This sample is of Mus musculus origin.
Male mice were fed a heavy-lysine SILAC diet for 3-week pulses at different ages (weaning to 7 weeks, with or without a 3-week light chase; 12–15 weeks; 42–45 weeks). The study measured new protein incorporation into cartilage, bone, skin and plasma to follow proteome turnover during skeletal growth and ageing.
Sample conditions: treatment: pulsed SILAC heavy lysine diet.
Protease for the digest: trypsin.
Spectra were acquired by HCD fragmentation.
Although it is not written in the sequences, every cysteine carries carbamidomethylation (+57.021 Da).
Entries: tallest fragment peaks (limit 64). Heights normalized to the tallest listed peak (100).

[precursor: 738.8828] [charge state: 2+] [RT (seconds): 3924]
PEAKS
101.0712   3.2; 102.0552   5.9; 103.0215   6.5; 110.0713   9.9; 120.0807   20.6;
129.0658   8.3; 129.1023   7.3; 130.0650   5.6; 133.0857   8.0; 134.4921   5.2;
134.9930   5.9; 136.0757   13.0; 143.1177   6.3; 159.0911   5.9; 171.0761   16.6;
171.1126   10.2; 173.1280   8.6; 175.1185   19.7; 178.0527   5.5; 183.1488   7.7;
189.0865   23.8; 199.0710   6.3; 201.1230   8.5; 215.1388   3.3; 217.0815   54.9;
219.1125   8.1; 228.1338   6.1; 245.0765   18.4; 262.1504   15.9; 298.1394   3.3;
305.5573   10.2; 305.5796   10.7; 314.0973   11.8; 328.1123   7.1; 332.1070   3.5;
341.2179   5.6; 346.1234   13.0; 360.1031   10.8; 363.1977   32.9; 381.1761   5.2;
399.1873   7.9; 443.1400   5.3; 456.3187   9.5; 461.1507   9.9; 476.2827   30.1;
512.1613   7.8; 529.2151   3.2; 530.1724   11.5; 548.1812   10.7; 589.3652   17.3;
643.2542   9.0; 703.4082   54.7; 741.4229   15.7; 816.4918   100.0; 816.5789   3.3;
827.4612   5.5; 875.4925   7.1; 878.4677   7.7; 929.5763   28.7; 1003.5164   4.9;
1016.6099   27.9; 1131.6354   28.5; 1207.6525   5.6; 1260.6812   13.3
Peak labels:
  175.12 y1
  262.15 y2
  363.20 y3
  476.28 y4
  589.37 y5
  703.41 y6
  816.49 y7
  929.58 y8
  1016.61 y9
  1131.64 y10
  1260.68 y11
  217.08 b2
  346.12 b3
  461.15 b4
  548.18 b5
  199.07 b2-H2O
  328.11 b3-H2O
  443.14 b4-H2O
  530.17 b5-H2O
  643.25 b6-H2O
  189.09 a2
  173.13 internal-SI-CO
  201.12 internal-SI
  215.14 internal-LT
  228.13 internal-LN
  245.08 internal-DE
  314.10 internal-EDS-H2O
  332.11 internal-EDS
  341.22 internal-ILN
  360.10 internal-DED
  102.06 immonium E
ID: TDEDSILNLLTSR
Posterior probability: 99%
Runners-up: none
Modified residues: none
Elemental formula: C61H105N17O25
Bonds covered: 11 of 12
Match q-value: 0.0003
From protein: Annexin A5 (Anxa5, P48036)
Protein's organism: Mus musculus
Order not fixed by the main ion series: T1-D2